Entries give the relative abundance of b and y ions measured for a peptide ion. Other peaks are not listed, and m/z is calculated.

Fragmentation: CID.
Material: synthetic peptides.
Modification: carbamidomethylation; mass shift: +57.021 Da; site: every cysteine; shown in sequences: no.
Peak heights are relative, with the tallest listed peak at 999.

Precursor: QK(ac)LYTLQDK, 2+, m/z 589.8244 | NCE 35
BEGIN PEAKS
> 262.1397 120 y2
> 299.1714 70 b2
> 390.1983 200 y3
> 395.2289 889 b6²⁺
> 412.2554 80 b3
> 503.2824 340 y4
> 525.7951 20 y8²⁺
> 575.3188 20 b4
> 604.3301 999 y5
> 676.3665 20 b5
> 767.3934 859 y6
> 789.4505 10 b6
> 880.4775 749 y7
> 917.5091 30 b7
> 1032.5360 30 b8
> 1050.5830 20 y8
END PEAKS

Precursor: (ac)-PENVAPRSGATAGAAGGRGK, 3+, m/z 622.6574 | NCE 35
BEGIN PEAKS
> 269.1132 60 b2
> 273.1613 30 y6²⁺
> 308.6799 20 y7²⁺
> 337.1906 70 y8²⁺
> 372.7092 40 y9²⁺
> 383.1561 200 b3
> 417.2568 50 y4
> 423.2330 30 y10²⁺
> 474.2783 250 y5
> 475.7382 50 b9²⁺
> 482.2245 400 b4
> 511.2567 10 b10²⁺
> 545.3154 240 y6
> 553.2617 140 b5
> 597.2991 10 b12²⁺
> 608.8289 20 y14²⁺
> 616.3525 70 y7
> 657.3553 450 y15²⁺
> 661.3284 10 b14²⁺
> 673.3740 240 y8
> 692.8738 999 y16²⁺
> 742.4080 200 y17²⁺
> 744.4111 60 y9
> 799.4295 280 y18²⁺
> 831.9189 20 b18²⁺
> 845.4588 30 y10
> 860.4297 10 b19²⁺
> 863.9508 140 y19²⁺
> 950.4690 10 b9
> 1021.5062 30 b10
> 1122.5538 20 b11
> 1193.5909 20 b12
> 1250.6124 10 b13
END PEAKS

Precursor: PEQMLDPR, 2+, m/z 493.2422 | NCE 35
BEGIN PEAKS
> 175.1190 40 y1
> 227.1026 20 b2
> 272.1717 929 y2
> 355.1612 20 b3
> 387.1987 80 y3
> 486.2017 10 b4
> 599.2858 30 b5
> 631.3232 10 y5
> 714.3127 999 b6
> 759.3818 30 y6
END PEAKS

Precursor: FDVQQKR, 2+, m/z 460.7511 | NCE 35
BEGIN PEAKS
> 175.1190 143 y1
> 263.1026 143 b2
> 303.2139 71 y2
> 329.7034 999 y5²⁺
> 387.2169 285 y6²⁺
> 431.2725 285 y3
> 559.3311 357 y4
> 658.3995 214 y5
END PEAKS

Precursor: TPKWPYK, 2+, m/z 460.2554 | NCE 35
BEGIN PEAKS
> 147.1128 130 y1
> 199.1077 130 b2
> 305.6710 40 b5²⁺
> 310.1761 80 y2
> 327.2027 110 b3
> 361.2052 999 y5²⁺
> 387.2027 20 b6²⁺
> 407.2289 280 y3
> 409.7316 829 y6²⁺
> 513.2820 180 b4
> 593.3082 470 y4
> 610.3348 50 b5
> 721.4032 310 y5
> 773.3981 470 b6
> 818.4559 60 y6
END PEAKS

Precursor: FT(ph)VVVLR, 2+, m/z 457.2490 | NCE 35
BEGIN PEAKS
> 175.1190 190 y1
> 243.6736 100 y4²⁺
> 288.2030 410 y2
> 293.2078 40 y5²⁺
> 329.0897 400 b2
> 383.7148 50 y6²⁺
> 387.2714 699 y3
> 428.1581 150 b3
> 486.3398 999 y4
> 527.2265 280 b4
> 585.4083 849 y5
> 626.2949 60 b5
> 739.3790 30 b6
> 766.4222 120 y6
END PEAKS

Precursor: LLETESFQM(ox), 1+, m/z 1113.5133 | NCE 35
BEGIN PEAKS
> 356.2180 41 b3
> 441.1802 387 y3
> 457.2657 51 b4
> 528.2123 581 y4
> 586.3083 153 b5
> 657.2549 184 y5
> 673.3403 387 b6
> 758.3026 581 y6
> 820.4087 591 b7
> 887.3452 316 y7
> 948.4673 999 b8
> 1000.4292 31 y8
END PEAKS

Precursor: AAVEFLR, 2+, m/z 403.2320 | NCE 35
BEGIN PEAKS
> 143.0815 180 b2
> 175.1190 50 y1
> 242.1499 190 b3
> 288.2030 60 y2
> 332.1949 999 y5²⁺
> 367.7134 40 y6²⁺
> 371.1925 150 b4
> 435.2714 280 y3
> 518.2609 40 b5
> 564.3140 609 y4
> 631.3450 60 b6
> 663.3824 709 y5
> 734.4196 20 y6
END PEAKS

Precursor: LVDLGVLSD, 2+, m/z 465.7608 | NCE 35
BEGIN PEAKS
> 213.1598 280 b2
> 221.0768 20 y2
> 328.1867 30 b3
> 334.1609 140 y3
> 433.2293 30 y4
> 441.2708 30 b4
> 490.2508 30 y5
> 597.3607 210 b6
> 603.3348 20 y6
> 710.4447 20 b7
> 718.3618 999 y7
> 797.4767 90 b8
> 817.4302 90 y8
END PEAKS

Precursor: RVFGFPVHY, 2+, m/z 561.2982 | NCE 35
BEGIN PEAKS
> 182.0812 80 y1
> 319.1401 260 y2
> 352.6976 50 b6²⁺
> 470.7612 999 b8²⁺
> 515.2612 130 y4
> 607.3351 230 b5
> 704.3879 20 b6
> 803.4563 939 b7
> 940.5152 280 b8
END PEAKS

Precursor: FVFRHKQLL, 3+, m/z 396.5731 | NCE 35
BEGIN PEAKS
> 132.1019 30 y1
> 245.1860 20 y2
> 247.1441 80 b2
> 344.1899 60 b5²⁺
> 471.2876 999 y7²⁺
> 472.2667 430 b7²⁺
> 501.3395 10 y4
> 520.8218 330 y8²⁺
> 528.8087 280 b8²⁺
> 550.3137 20 b4
END PEAKS

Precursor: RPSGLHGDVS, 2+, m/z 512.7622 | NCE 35
BEGIN PEAKS
> 205.1183 20 y2
> 254.1611 30 b2
> 324.6824 80 b6²⁺
> 353.1932 40 b7²⁺
> 410.7067 749 b8²⁺
> 434.7116 70 y9²⁺
> 460.2408 999 b9²⁺
> 648.3576 120 b6
> 705.3791 30 b7
> 771.3632 30 y8
> 820.4060 50 b8
> 868.4159 20 y9
END PEAKS